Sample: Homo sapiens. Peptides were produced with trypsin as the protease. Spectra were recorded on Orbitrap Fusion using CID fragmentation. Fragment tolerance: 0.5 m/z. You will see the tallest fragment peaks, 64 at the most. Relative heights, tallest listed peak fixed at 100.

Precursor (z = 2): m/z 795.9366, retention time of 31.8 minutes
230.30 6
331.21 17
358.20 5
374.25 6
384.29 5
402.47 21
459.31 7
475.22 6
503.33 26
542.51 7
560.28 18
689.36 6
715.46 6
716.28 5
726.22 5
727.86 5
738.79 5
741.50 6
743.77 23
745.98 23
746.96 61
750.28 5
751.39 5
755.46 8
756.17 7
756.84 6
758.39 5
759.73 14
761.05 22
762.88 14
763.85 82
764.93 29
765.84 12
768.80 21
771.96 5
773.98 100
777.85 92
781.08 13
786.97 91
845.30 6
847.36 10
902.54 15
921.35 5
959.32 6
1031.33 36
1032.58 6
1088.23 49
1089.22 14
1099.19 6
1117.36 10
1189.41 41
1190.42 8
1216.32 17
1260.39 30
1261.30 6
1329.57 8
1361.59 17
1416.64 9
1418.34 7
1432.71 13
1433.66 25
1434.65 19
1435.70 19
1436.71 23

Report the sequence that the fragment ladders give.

Neutral precursor mass: 1589.859 Da, from m/z 795.9366 at charge 2+.

y series, C-terminal residue first, counted from water plus a proton (19.018):
y 689.36: +670.34 = a gap (residues unknown)
y 745.98: +56.62 = G
y 847.36: +101.38 = T
y 1031.33: +183.97 = a gap, perhaps A + L/I, or P + S
y 1088.23: +56.90 = G
y 1189.41: +101.18 = T
y 1260.39: +70.98 = A
Step from the final y ion to the whole peptide (MH+): 330.48 = T with the terminal +229.16

Series: b; read from: N-terminus; start: a proton (1.007):
b1 331.21: +330.20 = T with the terminal +229.16
b3 503.33: +172.12 = a gap, perhaps A + T, or D + G
b4 560.28: +56.95 = G
b 845.30: +285.02 = a gap, perhaps E + R, or V + W
b 959.32: +114.02 = a gap consistent with N, or G + G
b 1117.36: +158.04 = a gap, perhaps A + S, or G + T
b 1216.32: +98.96 = V
b 1329.57: +113.25 = L/I
b 1416.64: +87.07 = S
From: last b ion; to: whole peptide (MH+ - H2O); difference: 156.22 = R

Between the cleavages of b 959.32 and y 689.36, by the precursor mass: 56.81 = G

The steps fix (+229.16)-TATG<183.97>TGG<158.04>VLSR, where a mass stands for residues that they leave open. L = Leu or Ile.

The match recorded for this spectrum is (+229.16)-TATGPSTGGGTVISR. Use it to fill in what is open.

PS weighs 184.085, for the gap of 183.97.
GT weighs 158.069, for the gap of 158.04.
Whole peptide: calculated 1589.858 Da, measured 1589.859.

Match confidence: confident, 99%
Peak annotations:
p-H2O^2+ 786.97
y12 1088.23
y13 1189.41
y11 1031.33
y14 1260.39
b3 503.33
y8 745.98
b4 560.28
b12 1216.32
b1 331.21
y12 M+1 1089.22
b11 1117.36
y9 847.36
b14 1416.64
y13 M+1 1190.42
b13 1329.57
y7 689.36
a3 475.22
b7 845.30
b9 959.32
b11-H2O 1099.19
y14 M+1 1261.30
b6-H2O 726.22